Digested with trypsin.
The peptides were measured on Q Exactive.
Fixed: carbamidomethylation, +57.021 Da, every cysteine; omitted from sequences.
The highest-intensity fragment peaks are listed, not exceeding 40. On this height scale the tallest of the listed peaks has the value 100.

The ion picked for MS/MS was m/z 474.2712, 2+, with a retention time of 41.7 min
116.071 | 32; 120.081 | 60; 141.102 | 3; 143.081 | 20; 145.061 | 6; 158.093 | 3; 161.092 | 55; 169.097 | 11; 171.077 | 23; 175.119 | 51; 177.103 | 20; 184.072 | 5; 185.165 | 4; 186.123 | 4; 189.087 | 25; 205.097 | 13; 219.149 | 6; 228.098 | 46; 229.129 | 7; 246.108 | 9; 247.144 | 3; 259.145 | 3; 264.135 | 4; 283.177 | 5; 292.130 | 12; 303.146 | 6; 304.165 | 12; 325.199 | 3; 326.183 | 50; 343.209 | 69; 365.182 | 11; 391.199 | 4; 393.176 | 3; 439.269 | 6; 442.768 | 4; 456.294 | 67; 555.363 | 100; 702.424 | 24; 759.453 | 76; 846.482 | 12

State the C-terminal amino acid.
The residue is arginine (R).

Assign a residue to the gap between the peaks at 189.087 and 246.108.
Taking the difference yields 57.021, in agreement with glycine (G), residue mass 57.021.

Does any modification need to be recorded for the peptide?
No reportable modification.

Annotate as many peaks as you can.
175.119 is y1 +R, 343.209 is y3 +PA, 456.294 is y4 +I, 555.363 is y5 +V, 702.424 is y6 +F, 759.453 is y7 +G, 846.482 is y8 +S, 189.087 is b2 +TS, 246.108 is b3 +G, 393.176 is b4 +F, 158.093 is y1-17, 229.129 is y2-17, 325.199 is y3-18, 326.183 is y3-17, 439.269 is y4-17, 171.077 is b2-18, 228.098 is b3-18, 161.092 is a2, 365.182 is a4, 141.102 is internal PA-28, 145.061 is internal SG, 169.097 is internal PA, 177.103 is internal GF-28, 205.097 is internal GF, 219.149 is internal FV-28, 247.144 is internal FV, 292.130 is internal SGF, 304.165 is internal GFV, 391.199 is internal SGFV, 120.081 is immonium F

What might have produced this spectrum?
{"TSGFVIPAR": "99%"}

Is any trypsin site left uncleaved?
None.

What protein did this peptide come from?
Phosphate/phosphite/phosphonate ABC transporter, periplasmic binding protein (HMPREF9195_00024, A0AA87TFY4, Treponema medium), residues 175 to 183.

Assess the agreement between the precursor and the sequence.
theoretical_mz=474.2691; error=+4.5 ppm.

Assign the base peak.
The peak at m/z 555.363 is y5: the last 5 residues (VIPAR), charge 1+.